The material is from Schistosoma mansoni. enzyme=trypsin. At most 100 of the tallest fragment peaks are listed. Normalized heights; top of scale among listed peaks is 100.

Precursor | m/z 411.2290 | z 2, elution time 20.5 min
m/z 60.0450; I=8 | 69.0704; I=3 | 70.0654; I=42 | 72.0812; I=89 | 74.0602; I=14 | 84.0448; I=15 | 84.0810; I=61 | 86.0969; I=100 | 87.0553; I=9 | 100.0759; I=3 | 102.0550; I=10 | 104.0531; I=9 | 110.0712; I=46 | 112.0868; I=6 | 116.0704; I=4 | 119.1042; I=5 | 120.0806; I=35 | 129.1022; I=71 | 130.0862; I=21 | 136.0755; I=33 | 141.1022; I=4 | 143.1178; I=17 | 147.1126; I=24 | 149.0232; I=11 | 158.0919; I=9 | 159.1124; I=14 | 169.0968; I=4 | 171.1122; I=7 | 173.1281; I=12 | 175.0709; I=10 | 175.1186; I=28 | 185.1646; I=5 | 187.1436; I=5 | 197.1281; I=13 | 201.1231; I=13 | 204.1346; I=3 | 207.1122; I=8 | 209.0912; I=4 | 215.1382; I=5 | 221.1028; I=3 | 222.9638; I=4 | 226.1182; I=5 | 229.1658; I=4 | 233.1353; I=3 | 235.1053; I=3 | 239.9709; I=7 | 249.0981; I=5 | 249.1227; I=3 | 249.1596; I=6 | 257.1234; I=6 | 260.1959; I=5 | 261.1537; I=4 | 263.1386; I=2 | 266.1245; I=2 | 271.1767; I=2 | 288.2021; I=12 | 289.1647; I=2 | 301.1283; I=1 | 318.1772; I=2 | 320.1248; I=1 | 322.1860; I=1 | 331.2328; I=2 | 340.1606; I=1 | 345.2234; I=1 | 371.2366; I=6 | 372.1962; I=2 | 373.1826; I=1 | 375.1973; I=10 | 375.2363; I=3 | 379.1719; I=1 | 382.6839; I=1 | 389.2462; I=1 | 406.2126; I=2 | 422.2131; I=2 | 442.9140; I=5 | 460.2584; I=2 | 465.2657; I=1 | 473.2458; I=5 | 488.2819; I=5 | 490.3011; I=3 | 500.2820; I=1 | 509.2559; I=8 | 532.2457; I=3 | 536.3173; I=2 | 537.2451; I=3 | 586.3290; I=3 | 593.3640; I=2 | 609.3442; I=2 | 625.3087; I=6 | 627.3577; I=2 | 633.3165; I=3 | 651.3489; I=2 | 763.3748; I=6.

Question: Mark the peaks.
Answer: y1 +K 147.11, y2 +N 261.15, y3 +G 318.18, y4 +G 375.20, y5 +I 488.28, y6 +Y 651.35, b2 +VA 171.11, y1-H2O 129.10, y1-NH3 130.09, a2 143.12, imm V 72.08, imm K-NH3 84.08, imm L/I 86.10, imm N 87.06, imm Y 136.08

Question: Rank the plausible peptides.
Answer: VAYIGGNK, probability 99%

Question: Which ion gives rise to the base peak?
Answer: The ion imm L/I gives the peak at m/z 86.0969; it corresponds to the immonium ion of leucine or isoleucine.